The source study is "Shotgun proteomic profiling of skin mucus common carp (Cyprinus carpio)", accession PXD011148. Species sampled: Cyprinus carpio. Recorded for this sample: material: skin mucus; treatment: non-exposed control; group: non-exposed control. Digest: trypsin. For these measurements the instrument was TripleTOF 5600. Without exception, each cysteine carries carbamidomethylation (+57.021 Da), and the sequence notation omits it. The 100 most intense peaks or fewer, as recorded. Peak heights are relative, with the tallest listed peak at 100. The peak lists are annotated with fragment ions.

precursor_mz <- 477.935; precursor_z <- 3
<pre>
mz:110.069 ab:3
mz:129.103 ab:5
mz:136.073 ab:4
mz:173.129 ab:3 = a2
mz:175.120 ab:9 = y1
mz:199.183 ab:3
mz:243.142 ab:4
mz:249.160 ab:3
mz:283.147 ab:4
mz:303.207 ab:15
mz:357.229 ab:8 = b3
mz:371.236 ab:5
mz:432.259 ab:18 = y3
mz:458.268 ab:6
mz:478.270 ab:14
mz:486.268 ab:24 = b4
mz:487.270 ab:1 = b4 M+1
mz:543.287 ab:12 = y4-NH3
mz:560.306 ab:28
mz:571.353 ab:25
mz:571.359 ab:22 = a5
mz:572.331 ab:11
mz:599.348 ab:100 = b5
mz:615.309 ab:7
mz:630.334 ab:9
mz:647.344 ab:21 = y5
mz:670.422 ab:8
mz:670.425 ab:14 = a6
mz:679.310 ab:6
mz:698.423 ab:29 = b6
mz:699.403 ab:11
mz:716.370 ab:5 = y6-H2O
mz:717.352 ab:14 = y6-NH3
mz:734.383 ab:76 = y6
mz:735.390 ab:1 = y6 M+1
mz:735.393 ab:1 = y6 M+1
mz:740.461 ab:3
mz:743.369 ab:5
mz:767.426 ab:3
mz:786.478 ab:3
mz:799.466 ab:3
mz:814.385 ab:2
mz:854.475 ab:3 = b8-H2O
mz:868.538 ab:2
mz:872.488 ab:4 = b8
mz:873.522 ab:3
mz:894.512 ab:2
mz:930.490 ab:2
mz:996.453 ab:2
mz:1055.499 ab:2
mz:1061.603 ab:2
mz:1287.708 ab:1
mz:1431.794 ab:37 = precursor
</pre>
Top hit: SLRELVSSQEKR (99%)
Mods: none
Chemical formula: C59H106N20O21
Backbone bonds with an ion: 8 of 11
Neutral mass: 1430.783 Da
Residues the ladder does not order: S1-R3, E10-K11